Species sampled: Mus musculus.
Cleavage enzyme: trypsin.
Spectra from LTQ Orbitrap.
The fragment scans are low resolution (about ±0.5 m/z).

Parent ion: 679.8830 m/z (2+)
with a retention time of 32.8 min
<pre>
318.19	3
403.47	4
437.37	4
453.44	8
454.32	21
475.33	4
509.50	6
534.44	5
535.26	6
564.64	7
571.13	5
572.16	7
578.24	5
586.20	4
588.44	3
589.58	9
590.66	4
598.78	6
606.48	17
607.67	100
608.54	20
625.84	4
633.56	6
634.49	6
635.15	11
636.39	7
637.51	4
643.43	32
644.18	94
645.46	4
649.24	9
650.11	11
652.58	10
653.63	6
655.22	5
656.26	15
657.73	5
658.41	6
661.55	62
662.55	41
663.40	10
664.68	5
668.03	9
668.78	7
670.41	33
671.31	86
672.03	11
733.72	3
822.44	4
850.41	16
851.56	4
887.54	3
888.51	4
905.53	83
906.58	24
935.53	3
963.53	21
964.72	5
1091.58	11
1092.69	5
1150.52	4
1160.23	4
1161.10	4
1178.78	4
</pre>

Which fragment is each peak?
905.53 → y8
453.44 → y8++
606.48 → y11++ +GSR[+6.0201]
454.32 → b4
850.41 → b8
963.53 → b9 +I
1091.58 → b10 +Q
887.54 → y8-H2O
888.51 → y8-NH3
437.37 → b4-NH3
822.44 → a8
935.53 → a9
671.31 → precursor-H2O++
851.56 → b8 isotope
906.58 → y8 isotope
964.72 → b9 isotope
1092.69 → b10 isotope

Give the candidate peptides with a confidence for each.
FGSR[+6.0201]PEAVIQSR[+6.0201]
Match confidence: confident

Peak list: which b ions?
b4, b8, b9 and b10.